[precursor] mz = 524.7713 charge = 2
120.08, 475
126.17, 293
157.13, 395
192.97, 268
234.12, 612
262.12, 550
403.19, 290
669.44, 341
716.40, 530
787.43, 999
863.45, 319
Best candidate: NFALADEIR, high
Mods: none
Share of listed intensity explained: 62%
Protein's organism: Eubacterium maltosivorans
Measured neutral mass: 1047.528 Da
Peak identities: 716.40 y6 | 787.43 y7 | 262.12 b2 | 234.12 a2 | 120.08 imm F

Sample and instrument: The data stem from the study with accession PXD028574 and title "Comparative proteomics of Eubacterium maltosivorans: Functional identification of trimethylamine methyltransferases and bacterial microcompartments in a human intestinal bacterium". The sample under study is from Eubacterium maltosivorans. Eubacterium maltosivorans, a human gut bacterium, was grown on different quaternary amines (carnitine, choline, betaine) and a further condition to identify proteins such as trimethylamine methyltransferases and bacterial microcompartment proteins involved in their degradation. Each condition was done in two biological replicates and analysed by shotgun proteomics. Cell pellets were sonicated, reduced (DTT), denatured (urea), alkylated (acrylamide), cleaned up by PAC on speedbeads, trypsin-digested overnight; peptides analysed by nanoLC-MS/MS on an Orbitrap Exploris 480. Sample details: material: cells; medium: basal medium with 2.5 g/L peptone and 2.5 g/L yeast extract; treatment: carnitine; dose: 20 mM; time: late exponential phase. Enzyme: trypsin. Mass spectrometer Orbitrap Exploris 480, fragmentation HCD.